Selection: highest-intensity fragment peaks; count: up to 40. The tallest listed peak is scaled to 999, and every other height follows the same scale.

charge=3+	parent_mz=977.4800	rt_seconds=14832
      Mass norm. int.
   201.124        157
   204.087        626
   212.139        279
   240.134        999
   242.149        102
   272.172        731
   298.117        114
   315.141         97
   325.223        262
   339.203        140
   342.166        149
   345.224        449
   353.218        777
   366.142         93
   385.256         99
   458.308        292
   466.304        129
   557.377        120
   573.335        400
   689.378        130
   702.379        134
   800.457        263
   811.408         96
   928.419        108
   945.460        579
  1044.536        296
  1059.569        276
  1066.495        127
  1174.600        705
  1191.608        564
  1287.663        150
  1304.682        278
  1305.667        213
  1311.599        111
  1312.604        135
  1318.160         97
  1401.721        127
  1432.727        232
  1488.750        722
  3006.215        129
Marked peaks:
272.17 → y2 +PR
385.26 → y3 +I
573.34 → y5 +ST
702.38 → y6 +E
945.46 → y8 +NE
1044.54 → y9 +V
1191.61 → y10 +F
1304.68 → y11 +L
1432.73 → y12 +Q
1312.60 → b13
1287.66 → y11-NH3
339.20 → internal-PIQ
Peptide: SDGQLQ[Deamidated]EGSPIQAWQLFVNEESTIPR - 30%; SDGQ[Deamidated]LQEGSPIQAWQLFVNEESTIPR - 25%; SDGQLQEGSPIQ[Deamidated]AWQLFVNEESTIPR - 25%; other - 20%
The site of the modification is ambiguous.
Taxon: Homo sapiens
Measured neutral mass: 2929.418 Da

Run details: Taxonomy: Homo sapiens. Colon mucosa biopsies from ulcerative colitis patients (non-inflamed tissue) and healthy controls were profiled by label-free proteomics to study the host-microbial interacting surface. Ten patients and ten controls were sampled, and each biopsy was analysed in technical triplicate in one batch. Conditions of this sample: material: colon mucosa biopsy (sigmoid); clinical group: ulcerative colitis (non-inflamed tissue); method: nanoLC C18, Q Exactive Plus, positive DDA, label-free. Note that fragmentation was by HCD.